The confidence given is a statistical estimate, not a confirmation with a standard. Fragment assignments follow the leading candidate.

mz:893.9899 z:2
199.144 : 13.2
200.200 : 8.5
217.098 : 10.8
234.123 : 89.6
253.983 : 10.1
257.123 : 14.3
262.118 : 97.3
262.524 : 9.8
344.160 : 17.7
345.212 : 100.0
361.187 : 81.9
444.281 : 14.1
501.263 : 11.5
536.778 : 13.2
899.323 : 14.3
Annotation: 199.14 internal VV | 234.12 a(2) | 257.12 internal ANA | 262.12 b(2) | 344.16 b(3)-NH3 | 345.21 y(3) | 361.19 b(3) | 444.28 y(4)
Putative peptide: NFVVANAVENTLAVPTK
Posterior probability: 90%
Mods: none | Formula: C80H131N21O25 | Calculated monoisotopic mass: 1785.9625 Da | Precursor mass error: +1.5 ppm | Matched intensity: 85% | Bond coverage: 4 of 16 | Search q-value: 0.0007 | Protein: Enkurin domain-containing protein (LMXM_24_0100, E9AWK0) | Position in protein: 141-157 | Taxon: Leishmania mexicana | Order not fixed by the main ion series: N1-F2, V4-A13, P15-K17

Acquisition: The sample was prepared from Leishmania mexicana MHOM/GT/2001/U1103. The sample: strain: MHOM/GT/2001/U1103 Cas9 T7; material: flagellar skeletons (axonemes) of promastigotes; genotype: parental (Cas9 T7); extract: detergent- and salt-insoluble flagellar skeleton fraction. enzyme=trypsin. Tandem mass spectra were obtained on Q Exactive by means of HCD fragmentation.